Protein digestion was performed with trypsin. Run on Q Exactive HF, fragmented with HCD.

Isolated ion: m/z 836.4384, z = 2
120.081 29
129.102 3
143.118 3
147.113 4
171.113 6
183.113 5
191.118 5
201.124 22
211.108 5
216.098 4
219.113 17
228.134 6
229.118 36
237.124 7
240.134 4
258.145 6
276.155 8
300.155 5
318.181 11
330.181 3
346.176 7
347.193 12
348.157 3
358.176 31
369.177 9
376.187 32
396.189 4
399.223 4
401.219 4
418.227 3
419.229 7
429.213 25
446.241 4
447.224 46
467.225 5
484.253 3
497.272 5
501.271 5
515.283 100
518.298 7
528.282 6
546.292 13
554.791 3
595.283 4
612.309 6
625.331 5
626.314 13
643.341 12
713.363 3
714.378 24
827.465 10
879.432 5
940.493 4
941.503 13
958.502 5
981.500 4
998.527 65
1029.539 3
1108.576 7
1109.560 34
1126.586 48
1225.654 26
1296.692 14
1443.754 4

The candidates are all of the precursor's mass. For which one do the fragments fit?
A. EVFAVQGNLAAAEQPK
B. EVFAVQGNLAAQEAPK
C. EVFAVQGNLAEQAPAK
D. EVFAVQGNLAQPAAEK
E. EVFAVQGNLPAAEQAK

EVFAVQGNLAQPAAEK, labeled D. Per candidate, the matched b and y ions number 17 for A, 16 for B, 16 for C, 20 for D and 14 for E.

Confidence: confident, 99%
Peak assignments:
  120.081 imm(F)
  129.102 y1-H2O
  143.118 internal AV-CO
  147.113 y1
  171.113 internal AV
  191.118 internal FA-CO
  201.124 a2
  211.108 b2-H2O
  219.113 internal FA
  228.134 internal VQ
  229.118 b2
  240.134 internal PAA
  258.145 y2-H2O
  276.155 y2
  318.181 internal VFA
  347.193 y3
  358.176 b3-H2O
  369.177 internal PAAE
  376.187 b3
  418.227 y4
  419.229 a4
  429.213 b4-H2O
  446.241 internal FAVQ
  447.224 b4
  497.272 y5-H2O
  515.283 y5
  518.298 a5
  528.282 b5-H2O
  546.292 b5
  554.791 y11-H2O++
  625.331 y6-H2O
  626.314 y6-NH3
  643.341 y6
  713.363 b7-H2O
  714.378 y7
  827.465 y8
  940.493 b9-H2O
  941.503 y9
  958.502 b9
  981.500 y10-NH3
  998.527 y10
  1029.539 b10
  1108.576 y11-H2O
  1109.560 y11-NH3
  1126.586 y11
  1225.654 y12
  1296.692 y13
  1443.754 y14